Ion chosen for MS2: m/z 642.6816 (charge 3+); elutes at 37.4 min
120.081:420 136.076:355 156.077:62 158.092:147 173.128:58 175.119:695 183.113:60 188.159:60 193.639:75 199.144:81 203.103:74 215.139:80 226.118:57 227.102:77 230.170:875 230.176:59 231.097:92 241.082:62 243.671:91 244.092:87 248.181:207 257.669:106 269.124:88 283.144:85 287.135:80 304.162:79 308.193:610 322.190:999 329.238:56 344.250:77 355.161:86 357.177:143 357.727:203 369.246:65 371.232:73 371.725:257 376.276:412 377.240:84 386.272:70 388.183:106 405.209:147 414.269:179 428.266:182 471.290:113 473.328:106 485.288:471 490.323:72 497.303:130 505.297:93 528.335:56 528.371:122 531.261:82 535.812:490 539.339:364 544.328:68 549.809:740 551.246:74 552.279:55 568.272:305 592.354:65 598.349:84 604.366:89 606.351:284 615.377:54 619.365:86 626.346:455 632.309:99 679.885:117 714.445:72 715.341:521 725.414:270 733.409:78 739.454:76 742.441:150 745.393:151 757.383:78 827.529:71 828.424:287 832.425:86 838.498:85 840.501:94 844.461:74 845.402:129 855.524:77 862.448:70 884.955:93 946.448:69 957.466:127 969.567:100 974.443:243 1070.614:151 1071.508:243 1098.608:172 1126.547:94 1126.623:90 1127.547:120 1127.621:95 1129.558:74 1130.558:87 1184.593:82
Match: (tmt)-RQEVINELFYTER
Probability: 99%
Other possibilities: none close
Precursor error: +1.0 ppm
Backbone bonds with an ion: 12 of 12
Protein: Rho guanine nucleotide exchange factor 12 (Arhgef12, Q5BMA6)
Location: 788-800
Neutral mass: 1925.023 Da
Order taken from the database: none
Fragment ions:
immonium F	120.081
immonium Y	136.076
y1-NH3	158.092
y1	175.119
b1++	193.639
internal TE-CO	203.103
intact tag	230.170
internal TE	231.097
internal NE	244.092
b2++	257.669
y2-NH3	287.135
y2	304.162
b3++	322.190
internal QEV	357.177
b4++	371.725
b1	386.272
y3-NH3	388.183
y3	405.209
b5++	428.266
b6++	485.288
b2-NH3	497.303
b7++	549.809
y4-NH3	551.246
y4	568.272
b8++	606.351
a3	615.377
b3-NH3	626.346
b9++	679.885
a4	714.445
y5	715.341
b4-NH3	725.414
b4	742.441
a5	827.529
y6	828.424
b5-NH3	838.498
b5	855.524
y7	957.466
b6	969.567
a7	1070.614
y8	1071.508
b7	1098.608
y9	1184.593

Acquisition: The sample analysed here came from Rattus norvegicus. Experimental condition: material: whole brain. The digesting enzyme was trypsin. The instrument in this experiment was Orbitrap Fusion; ions were fragmented by HCD.